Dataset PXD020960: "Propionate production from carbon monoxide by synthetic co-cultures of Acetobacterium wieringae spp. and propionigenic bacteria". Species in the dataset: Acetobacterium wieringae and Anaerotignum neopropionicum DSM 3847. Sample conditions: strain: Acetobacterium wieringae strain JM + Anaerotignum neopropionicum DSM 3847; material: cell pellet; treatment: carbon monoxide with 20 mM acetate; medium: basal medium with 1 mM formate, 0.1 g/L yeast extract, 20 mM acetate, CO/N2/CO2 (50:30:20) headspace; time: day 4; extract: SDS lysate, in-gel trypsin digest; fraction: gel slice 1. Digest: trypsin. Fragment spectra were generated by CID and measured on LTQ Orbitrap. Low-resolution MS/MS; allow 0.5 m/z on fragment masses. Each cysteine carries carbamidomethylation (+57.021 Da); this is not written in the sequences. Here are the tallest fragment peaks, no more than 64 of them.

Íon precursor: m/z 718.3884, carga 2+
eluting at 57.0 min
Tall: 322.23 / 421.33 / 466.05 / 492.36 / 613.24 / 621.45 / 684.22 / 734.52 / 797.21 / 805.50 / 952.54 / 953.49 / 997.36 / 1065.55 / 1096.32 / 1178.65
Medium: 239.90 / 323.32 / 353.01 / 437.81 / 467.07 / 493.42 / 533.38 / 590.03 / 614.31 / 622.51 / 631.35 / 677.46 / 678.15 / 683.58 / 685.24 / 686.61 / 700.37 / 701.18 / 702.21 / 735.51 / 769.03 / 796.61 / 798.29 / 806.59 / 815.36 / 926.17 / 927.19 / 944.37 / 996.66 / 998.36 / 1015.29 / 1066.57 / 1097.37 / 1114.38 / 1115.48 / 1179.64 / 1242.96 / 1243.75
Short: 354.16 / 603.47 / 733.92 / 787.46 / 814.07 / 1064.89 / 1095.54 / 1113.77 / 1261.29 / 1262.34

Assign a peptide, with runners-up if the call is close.
EQLLM(+15.99)AIEAVFR
Assignment confidence: near certain

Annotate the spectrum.
322.23: y2
421.33: y3
492.36: y4
493.42: y4 isotope
533.38: y9++
590.03: y10++
613.24: b5-H2O
621.45: y5
622.51: y5 isotope
631.35: b5
734.52: y6
735.51: y6 isotope
805.50: y7
806.59: y7 isotope
815.36: b7
944.37: b8
952.54: y8
953.49: y8 isotope
1065.55: y9
1066.57: y9 isotope
1114.38: b10
1115.48: b10 isotope
1178.65: y10
1179.64: y10 isotope

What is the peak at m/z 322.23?
The ion y2 gives the peak at m/z 322.23; it corresponds to the last 2 residues (FR), charge 1+.

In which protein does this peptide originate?
Pyruvate, phosphate dikinase (ppdK_1, A0A1F2PIZ1, Acetobacterium wieringae), residues 202 to 213; number of other genes with the same peptide: 1.